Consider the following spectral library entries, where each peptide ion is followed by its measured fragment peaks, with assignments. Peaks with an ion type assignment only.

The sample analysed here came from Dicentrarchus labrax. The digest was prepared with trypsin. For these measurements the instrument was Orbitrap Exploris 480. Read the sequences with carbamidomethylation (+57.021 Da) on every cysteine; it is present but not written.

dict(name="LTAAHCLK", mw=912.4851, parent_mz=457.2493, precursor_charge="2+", peak_list=[(699.36, 100, "y_6+"), (187.14, 74, "a_2+"), (800.41, 65, "y_7+"), (628.32, 49, "y_5+"), (400.71, 45, "y_7++"), (557.29, 43, "y_4+"), (420.23, 35, "y_3+"), (197.13, 34, "b_2-H2O+"), (350.18, 31, "y_6++"), (215.14, 31, "b_2+"), (147.11, 27, "y_1+"), (129.10, 26, "y_1-H2O+"), (268.17, 20, "b_3-H2O+"), (130.09, 18, "y_1-NH3+"), (314.67, 16, "y_5++"), (145.10, 16, "internal TA-CO"), (173.09, 14, "internal TA"), (298.10, 13, "internal HC"), (654.30, 12, "b_6+"), (279.15, 12, "y_4++"), (280.14, 10, "internal AAH"), (391.70, 9, "y_7-H2O++"), (209.10, 6, "internal AH"), (381.18, 6, "internal TAAH"), (369.13, 6, "internal AHC"), (448.25, 6, "p-H2O++")])
Confidence: near certain, 98%

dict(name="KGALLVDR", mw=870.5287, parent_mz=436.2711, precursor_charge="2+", peak_list=[(743.44, 100, "y_7+"), (175.12, 29, "y_1+"), (686.42, 22, "y_6+"), (427.76, 21, "p-NH3++"), (502.30, 21, "y_4+"), (615.38, 16, "y_5+"), (389.21, 11, "y_3+"), (169.10, 8, "b_2-NH3+"), (240.13, 7, "b_3-NH3+"), (370.25, 4, "b_4+"), (257.16, 4, "b_3+"), (242.15, 4, "internal GAL"), (186.12, 4, "b_2+"), (273.12, 4, "y_2-NH3+"), (342.25, 3, "a_4+"), (290.15, 3, "y_2+"), (355.23, 3, "internal GALL"), (372.19, 2, "y_3-NH3+"), (427.27, 2, "p-H2O++"), (353.22, 2, "b_4-NH3+"), (168.11, 2, "b_2-H2O+"), (483.33, 2, "b_5+"), (697.42, 2, "b_7+"), (158.09, 2, "y_1-NH3+")])
Confidence: near certain, 99%